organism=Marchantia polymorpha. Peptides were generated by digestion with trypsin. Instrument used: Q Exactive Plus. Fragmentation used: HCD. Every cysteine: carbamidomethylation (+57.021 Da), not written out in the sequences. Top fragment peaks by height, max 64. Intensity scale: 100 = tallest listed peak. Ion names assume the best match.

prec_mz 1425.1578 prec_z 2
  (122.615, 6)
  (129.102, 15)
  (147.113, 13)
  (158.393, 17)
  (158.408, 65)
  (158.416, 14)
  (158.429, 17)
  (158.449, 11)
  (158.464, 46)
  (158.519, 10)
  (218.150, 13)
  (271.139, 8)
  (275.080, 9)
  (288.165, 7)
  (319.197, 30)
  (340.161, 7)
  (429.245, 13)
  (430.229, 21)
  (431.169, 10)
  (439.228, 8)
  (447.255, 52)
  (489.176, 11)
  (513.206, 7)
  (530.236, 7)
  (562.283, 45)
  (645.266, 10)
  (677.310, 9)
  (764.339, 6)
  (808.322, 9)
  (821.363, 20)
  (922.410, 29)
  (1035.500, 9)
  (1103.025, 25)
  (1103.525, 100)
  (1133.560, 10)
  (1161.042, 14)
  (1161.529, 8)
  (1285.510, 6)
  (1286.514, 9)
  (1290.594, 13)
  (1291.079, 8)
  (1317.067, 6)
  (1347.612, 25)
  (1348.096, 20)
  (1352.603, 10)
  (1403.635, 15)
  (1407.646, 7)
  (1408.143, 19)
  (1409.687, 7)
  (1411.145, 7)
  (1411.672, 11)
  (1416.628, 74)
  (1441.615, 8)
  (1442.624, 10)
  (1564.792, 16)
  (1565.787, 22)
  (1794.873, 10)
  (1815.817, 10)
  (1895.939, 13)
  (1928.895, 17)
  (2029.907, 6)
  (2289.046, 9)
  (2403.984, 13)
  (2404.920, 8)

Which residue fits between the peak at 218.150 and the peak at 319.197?
The separation is 101.047, consistent with threonine (T) at residue mass 101.048.

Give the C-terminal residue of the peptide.
Lysine, written K.

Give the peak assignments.
147.113 -> y1 +K; 218.150 -> y2 +A; 319.197 -> y3 +T; 447.255 -> y4 +Q; 562.283 -> y5 +D; 677.310 -> y6 +D; 764.339 -> y7 +S; 821.363 -> y8 +G; 922.410 -> y9 +T; 1035.500 -> y10 +I; 1564.792 -> y14; 1103.025 -> y20++; 271.139 -> b3 +GVN; 431.169 -> b4 +C; 530.236 -> b5 +V; 645.266 -> b6 +D; 808.322 -> b7 +Y; 1285.510 -> b12; 1441.615 -> b13 +R; 429.245 -> y4-H2O; 430.229 -> y4-NH3; 513.206 -> b5-NH3; 129.102 -> a2; 1416.628 -> precursor-NH3++; 275.080 -> internal NC; 489.176 -> internal NCVD; 1286.514 -> b12 isotope; 1442.624 -> b13 isotope; 1565.787 -> y14 isotope

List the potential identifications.
GVNCVDYFTGGDRPYLITGSDDQTAK - very strong

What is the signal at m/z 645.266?
For m/z 645.266, the assignment is b6: the first 6 residues (GVNCVD), charge 1+.

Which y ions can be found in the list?
y1, y2, y3, y4, y5, y6, y7, y8, y9, y10, y14 and y20.